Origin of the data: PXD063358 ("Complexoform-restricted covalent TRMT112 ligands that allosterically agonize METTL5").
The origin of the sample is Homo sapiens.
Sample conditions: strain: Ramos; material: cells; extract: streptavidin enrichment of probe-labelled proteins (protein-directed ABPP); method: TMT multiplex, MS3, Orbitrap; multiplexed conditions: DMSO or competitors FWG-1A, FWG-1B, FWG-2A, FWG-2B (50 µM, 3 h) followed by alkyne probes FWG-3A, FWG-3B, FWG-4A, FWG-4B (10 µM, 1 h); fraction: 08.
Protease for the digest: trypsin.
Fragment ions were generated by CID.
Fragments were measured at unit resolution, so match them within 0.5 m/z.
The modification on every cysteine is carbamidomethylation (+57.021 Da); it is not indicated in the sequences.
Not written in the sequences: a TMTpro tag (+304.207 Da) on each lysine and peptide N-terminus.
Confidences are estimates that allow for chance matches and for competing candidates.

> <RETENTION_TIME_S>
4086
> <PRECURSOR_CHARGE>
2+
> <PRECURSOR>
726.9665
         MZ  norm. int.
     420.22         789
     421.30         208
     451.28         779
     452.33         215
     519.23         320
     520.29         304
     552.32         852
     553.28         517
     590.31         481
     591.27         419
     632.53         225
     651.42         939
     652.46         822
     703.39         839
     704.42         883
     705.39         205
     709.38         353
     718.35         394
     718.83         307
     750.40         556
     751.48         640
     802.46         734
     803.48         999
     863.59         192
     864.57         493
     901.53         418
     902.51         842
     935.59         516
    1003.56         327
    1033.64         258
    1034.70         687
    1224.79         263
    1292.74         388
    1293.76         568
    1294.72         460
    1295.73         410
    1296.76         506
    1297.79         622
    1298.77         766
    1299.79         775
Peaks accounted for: 420.22 b1 | 421.30 b1 M+1 | 451.28 y1 | 452.33 y1 M+1 | 519.23 b2 | 552.32 y2 | 590.31 b3 | 651.42 y3 | 703.39 b4 | 750.40 y4 | 802.46 b5 | 863.59 y5 | 901.53 b6 | 1033.64 y7
Rank 1: DVALVVTK
How sure: 0.99
Cleavages seen: 7 of 7
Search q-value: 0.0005
From protein: Nuclear GTPase SLIP-GC (NUGGC, Q68CJ6)
Location: 348-355
Precursor neutral mass: 1451.918 Da